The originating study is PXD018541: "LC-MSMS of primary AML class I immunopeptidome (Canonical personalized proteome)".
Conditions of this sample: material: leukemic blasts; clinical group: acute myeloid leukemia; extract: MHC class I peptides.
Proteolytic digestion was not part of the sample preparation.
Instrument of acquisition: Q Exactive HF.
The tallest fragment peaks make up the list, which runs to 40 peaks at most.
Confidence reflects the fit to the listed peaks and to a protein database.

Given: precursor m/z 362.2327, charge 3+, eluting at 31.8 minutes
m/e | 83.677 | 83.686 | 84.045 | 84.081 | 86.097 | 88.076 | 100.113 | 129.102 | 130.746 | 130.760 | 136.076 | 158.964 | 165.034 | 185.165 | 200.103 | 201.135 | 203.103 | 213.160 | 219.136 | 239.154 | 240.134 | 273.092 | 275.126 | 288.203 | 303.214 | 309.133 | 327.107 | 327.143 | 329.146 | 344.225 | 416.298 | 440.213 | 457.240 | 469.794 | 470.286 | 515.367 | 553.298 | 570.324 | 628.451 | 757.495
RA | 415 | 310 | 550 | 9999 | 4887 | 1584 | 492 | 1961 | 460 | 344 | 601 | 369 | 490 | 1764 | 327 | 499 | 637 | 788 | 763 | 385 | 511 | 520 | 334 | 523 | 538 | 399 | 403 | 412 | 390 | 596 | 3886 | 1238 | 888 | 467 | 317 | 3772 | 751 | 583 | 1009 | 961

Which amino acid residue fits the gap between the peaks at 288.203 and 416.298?
The two peaks differ by 128.095; this matches lysine (K), residue mass 128.095.

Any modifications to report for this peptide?
None to report.

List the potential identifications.
KQAEIVKRL [0.99]

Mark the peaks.
84.045 -> imm(E-H2O) | 84.081 -> imm(K-NH3) | 86.097 -> imm(L/I) | 185.165 -> internal IV-CO | 200.103 -> internal QA | 213.160 -> internal IV | 240.134 -> b2-NH3 | 288.203 -> y2 | 329.146 -> internal QAE | 416.298 -> y3 | 440.213 -> b4-NH3 | 457.240 -> b4 | 469.794 -> y8-H2O++ | 470.286 -> y8-NH3++ | 515.367 -> y4 | 553.298 -> b5-NH3 | 570.324 -> b5 | 628.451 -> y5 | 757.495 -> y6

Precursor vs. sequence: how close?
Error in ppm: -0.1 (calculated m/z 362.2328).

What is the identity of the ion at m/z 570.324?
m/z 570.324 is assigned as b5, that is, the first 5 residues (KQAEI), charge 1+.

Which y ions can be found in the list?
y2, y3, y4, y5 and y6.

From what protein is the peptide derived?
Transducin-like enhancer protein 2 (TLE2, Q04725), residues 76 to 84; number of other genes with the same peptide: 2.